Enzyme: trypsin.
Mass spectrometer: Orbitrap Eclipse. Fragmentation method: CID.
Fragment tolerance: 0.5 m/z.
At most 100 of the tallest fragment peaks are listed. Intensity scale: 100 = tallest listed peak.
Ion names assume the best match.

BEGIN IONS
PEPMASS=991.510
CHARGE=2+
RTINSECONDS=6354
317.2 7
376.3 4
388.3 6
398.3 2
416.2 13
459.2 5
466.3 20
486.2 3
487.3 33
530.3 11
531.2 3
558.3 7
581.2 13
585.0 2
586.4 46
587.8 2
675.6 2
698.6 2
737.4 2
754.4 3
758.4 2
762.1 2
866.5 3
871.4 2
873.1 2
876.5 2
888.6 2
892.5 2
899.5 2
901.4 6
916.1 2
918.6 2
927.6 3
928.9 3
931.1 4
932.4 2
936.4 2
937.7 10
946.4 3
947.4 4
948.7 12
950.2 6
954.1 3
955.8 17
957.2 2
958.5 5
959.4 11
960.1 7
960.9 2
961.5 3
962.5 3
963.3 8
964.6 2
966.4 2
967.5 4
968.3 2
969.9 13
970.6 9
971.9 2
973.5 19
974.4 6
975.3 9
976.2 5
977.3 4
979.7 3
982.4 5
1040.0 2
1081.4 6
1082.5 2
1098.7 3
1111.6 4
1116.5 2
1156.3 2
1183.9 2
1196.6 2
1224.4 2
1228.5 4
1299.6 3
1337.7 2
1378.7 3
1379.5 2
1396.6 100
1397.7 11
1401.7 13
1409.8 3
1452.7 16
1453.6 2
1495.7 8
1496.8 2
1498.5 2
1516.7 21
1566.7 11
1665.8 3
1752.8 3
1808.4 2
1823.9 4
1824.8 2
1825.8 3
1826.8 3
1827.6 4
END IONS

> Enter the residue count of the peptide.
Its length is 17 residues.

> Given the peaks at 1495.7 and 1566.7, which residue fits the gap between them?
The two peaks differ by 71.0; this matches alanine (A), residue mass 71.0.

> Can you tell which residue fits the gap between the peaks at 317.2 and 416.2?
The separation is 99.0, consistent with valine (V) at residue mass 99.1.

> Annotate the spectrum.
466.3	y4
581.2	y5 +D
866.5	y8 +GLD
1081.4	y10 +SQ
1228.5	y11 +F
1299.6	y12 +A
1396.6	y13 +P
1495.7	y14 +V
1566.7	y15 +A
1665.8	y16 +V
317.2	b1 +(tmt)-S
416.2	b2 +V
487.3	b3 +A
586.4	b4 +V
754.4	b6 +PA
901.4	b7 +F
1116.5	b9 +SQ
1401.7	b12 +GLD
1516.7	b13 +D
1378.7	y13-H2O
398.3	b2-H2O
970.6	b8-H2O
1098.7	b9-H2O
388.3	a2
459.2	a3
558.3	a4
1082.5	y10 isotope
1397.7	y13 isotope
1496.8	y14 isotope

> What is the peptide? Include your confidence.
(tmt)-SVAVPAFSQGLDDYGAR (confidence 0.99)

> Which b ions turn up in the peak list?
b1, b2, b3, b4, b6, b7, b9, b12 and b13.

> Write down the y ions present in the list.
y4, y5, y8, y10, y11, y12, y13, y14, y15 and y16.

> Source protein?
BAR/IMD domain-containing adapter protein 2 (Baiap2, Q8BKX1), residues 493 to 509.